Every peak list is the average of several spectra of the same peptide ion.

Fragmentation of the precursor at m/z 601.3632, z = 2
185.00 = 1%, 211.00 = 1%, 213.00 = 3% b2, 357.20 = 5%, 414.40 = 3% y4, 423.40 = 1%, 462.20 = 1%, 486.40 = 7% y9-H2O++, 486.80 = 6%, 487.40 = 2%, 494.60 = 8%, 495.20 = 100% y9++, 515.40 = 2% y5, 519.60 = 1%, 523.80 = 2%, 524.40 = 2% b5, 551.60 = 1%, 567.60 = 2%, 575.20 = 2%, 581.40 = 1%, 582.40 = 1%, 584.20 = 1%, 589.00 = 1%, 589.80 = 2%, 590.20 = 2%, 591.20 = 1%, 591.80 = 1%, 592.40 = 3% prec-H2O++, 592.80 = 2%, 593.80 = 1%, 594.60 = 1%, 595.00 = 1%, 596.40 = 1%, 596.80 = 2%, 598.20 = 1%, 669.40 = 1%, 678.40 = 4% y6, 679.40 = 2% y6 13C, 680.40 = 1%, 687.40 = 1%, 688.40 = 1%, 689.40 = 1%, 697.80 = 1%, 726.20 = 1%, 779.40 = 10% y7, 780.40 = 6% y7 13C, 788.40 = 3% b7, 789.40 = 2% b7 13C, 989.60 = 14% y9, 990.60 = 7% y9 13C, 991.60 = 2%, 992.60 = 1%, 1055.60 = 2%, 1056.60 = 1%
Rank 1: VIPITYTPAVK
Assignment confidence: near certain
Other candidates: n/a
Mods: none | Chemical formula: C58H96N12O15 | Calculated monoisotopic mass: 1200.7118 Da | Share of listed intensity explained: 71% | Bond coverage: 5 of 10 | Protein: Heat shock protein beta-11 (hspb11, A5JV83) | Position in protein: 174-184 | Organism: Danio rerio

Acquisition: Species: Danio rerio. Spectra were acquired by CID fragmentation. The fragment scans are low resolution (about ±0.5 m/z).